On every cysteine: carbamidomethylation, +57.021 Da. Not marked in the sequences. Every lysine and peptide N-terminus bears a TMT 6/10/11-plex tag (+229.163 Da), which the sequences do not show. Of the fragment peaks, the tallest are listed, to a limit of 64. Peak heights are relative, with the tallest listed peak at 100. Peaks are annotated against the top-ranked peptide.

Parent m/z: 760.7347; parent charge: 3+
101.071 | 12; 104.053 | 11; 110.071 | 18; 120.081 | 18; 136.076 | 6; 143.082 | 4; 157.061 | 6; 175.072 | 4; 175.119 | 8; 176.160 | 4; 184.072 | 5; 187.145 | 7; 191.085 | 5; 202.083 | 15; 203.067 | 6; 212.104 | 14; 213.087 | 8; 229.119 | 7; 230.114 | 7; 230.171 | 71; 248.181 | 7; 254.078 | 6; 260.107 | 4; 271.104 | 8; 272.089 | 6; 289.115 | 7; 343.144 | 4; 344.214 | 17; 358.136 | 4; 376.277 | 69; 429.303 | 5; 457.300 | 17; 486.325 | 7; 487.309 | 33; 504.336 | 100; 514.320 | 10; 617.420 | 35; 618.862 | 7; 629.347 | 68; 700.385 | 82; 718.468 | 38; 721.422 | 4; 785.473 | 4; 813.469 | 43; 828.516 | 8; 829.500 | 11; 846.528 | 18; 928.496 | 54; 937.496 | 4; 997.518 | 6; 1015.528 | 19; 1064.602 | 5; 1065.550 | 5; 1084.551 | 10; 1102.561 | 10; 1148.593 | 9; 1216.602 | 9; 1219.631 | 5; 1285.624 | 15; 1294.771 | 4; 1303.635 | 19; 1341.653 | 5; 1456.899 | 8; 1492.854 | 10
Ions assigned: 376.277: y1 +K, 504.336: y2 +Q, 617.420: y3 +I, 718.468: y4 +T, 846.528: y5 +Q, 1064.602: y7 +SM, 344.214: b1 +N, 457.300: b2 +L, 514.320: b3 +G, 629.347: b4 +D, 700.385: b5 +A, 813.469: b6 +L, 928.496: b7 +D, 1015.528: b8 +S, 1102.561: b9 +S, 1216.602: b10 +N, 1303.635: b11 +S, 487.309: y2-NH3, 828.516: y5-H2O, 829.500: y5-NH3, 997.518: b8-H2O, 1084.551: b9-H2O, 1285.624: b11-H2O, 429.303: a2, 486.325: a3, 785.473: a6, 157.061: internal-SS-H2O, 175.072: internal-SS, 184.072: internal-SN-H2O, 202.083: internal-SN, 203.067: internal-DS, 212.104: internal-QT-H2O, 229.119: internal-LD, 230.114: internal-QT, 260.107: internal-MQ, 271.104: internal-SSN-H2O, 289.115: internal-SSN, 101.071: immonium Q, 104.053: immonium M, 230.171: tag ion
Match: NLGDALDSSNSMQTIQK (secure)
Modifications: only the fixed ones | Chemical formula: C89[13C]8H164N24[15N]2O34S | Mass error: -0.5 ppm | Matched intensity: 84% | Precursor neutral mass: 2279.182 Da | Stretches of unproven order: none

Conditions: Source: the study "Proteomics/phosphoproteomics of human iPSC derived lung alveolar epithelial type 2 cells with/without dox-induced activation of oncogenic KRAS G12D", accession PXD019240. The sample material stems from Homo sapiens. Experimental condition: strain: iPSC line with NKX2-1 GFP and SFTPC tdTomato reporters; material: iPSC-derived alveolar epithelial type 2 cells; genotype: doxycycline-inducible KRAS G12D in AAVS1; extract: whole proteome; tmt mix: doxycycline vs vehicle. The protein sample was treated with trypsin for digestion. The peptides were measured on Q Exactive HF-X. Multiply charged fragments may be listed at their singly charged m/z, since the data were charge-deconvoluted.